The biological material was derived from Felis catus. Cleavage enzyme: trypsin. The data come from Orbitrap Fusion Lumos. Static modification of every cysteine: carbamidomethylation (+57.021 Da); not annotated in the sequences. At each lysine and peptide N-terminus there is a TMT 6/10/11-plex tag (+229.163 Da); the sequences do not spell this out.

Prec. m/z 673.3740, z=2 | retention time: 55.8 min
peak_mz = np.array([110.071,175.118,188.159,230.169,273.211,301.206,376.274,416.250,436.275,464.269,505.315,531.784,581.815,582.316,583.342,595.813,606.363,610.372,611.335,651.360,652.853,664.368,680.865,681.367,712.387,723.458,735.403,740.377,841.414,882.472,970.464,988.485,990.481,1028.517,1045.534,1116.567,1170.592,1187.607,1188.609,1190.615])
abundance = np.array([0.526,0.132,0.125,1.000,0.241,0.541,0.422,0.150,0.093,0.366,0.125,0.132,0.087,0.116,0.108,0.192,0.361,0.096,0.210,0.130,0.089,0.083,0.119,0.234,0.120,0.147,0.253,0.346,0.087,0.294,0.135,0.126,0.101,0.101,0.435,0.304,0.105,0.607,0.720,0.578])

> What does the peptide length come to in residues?
7 residues.

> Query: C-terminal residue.
K = lysine.

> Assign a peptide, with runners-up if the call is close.
AYFETEK
Match probability: 0.99
Alternative assignments: none in contention

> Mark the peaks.
intact tag 230.169, a(1) 273.211, b(1) 301.206, y(1) 376.274, a(2) 436.275, b(2) 464.269, y(2) 505.315, a(3) 583.342, y(3) 606.363, b(3) 611.335, prec-H2O++ 664.368, a(4) 712.387, y(4) 735.403, b(4) 740.377, y(5) 882.472, b(6) 970.464, y(6)-NH3 1028.517, y(6) 1045.534

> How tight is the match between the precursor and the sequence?
The theoretical m/z is 673.3738, which gives an error of +0.2 ppm.

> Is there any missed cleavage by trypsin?
None.

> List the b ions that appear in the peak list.
b1, b2, b3, b4 and b6.

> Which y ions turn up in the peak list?
y1, y2, y3, y4, y5 and y6.